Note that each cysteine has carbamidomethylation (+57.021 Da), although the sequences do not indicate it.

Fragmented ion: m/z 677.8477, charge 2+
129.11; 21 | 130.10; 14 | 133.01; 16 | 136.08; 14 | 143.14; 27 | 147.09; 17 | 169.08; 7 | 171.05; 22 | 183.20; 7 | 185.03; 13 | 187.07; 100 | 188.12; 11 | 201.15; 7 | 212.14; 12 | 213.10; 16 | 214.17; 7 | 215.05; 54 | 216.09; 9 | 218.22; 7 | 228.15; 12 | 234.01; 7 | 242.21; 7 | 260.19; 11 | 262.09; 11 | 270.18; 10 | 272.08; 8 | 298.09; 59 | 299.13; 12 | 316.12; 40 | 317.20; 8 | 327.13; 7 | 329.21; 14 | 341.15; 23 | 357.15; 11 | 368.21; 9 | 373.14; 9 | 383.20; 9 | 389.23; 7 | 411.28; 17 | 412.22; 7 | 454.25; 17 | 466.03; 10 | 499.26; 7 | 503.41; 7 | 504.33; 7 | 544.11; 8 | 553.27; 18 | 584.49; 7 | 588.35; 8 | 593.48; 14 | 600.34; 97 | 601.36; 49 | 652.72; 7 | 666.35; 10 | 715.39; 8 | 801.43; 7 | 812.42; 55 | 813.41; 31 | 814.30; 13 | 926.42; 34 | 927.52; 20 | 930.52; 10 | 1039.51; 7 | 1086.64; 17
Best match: DVTLNPDPNEIK (99%)
Mods: none; Molecular formula: C58H95N15O22; Theoretical neutral mass: 1353.6776 Da; Precursor mass error: +2.4 ppm; Matched intensity: 56%; Cleavages seen: 10 of 11; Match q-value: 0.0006; Stretches of unproven order: D1-V2
Fragment matches:
y1-H2O	129.11
y1	147.09
a2	187.07
b2	215.05
y2-H2O	242.21
y2	260.19
b3-H2O	298.09
b3	316.12
y3	389.23
b4-H2O	411.28
y4	503.41
y5	600.34
y5 iso1	601.36
y6	715.39
y7	812.42
y7 iso1	813.41
y8	926.42
y8 iso1	927.52
y9	1039.51

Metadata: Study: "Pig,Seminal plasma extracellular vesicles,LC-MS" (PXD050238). Source species: Sus scrofa domesticus. Extracellular vesicles isolated from seminal plasma by differential ultracentrifugation and 0.22 µm filtration; lysed in 8 M urea, reduced, alkylated, trypsin-digested by FASP; C18 nano-LC with 12-step separation on Orbitrap Fusion, data-dependent MS/MS. Recorded for this sample: strain: Yorkshire; material: seminal plasma extracellular vesicles; extract: ultracentrifugation-isolated vesicles, urea lysis, FASP trypsin digest. Peptides were generated by digestion with trypsin. Spectra from Orbitrap Fusion, fragmentation method HCD. Fragments were measured at unit resolution, so match them within 0.5 m/z.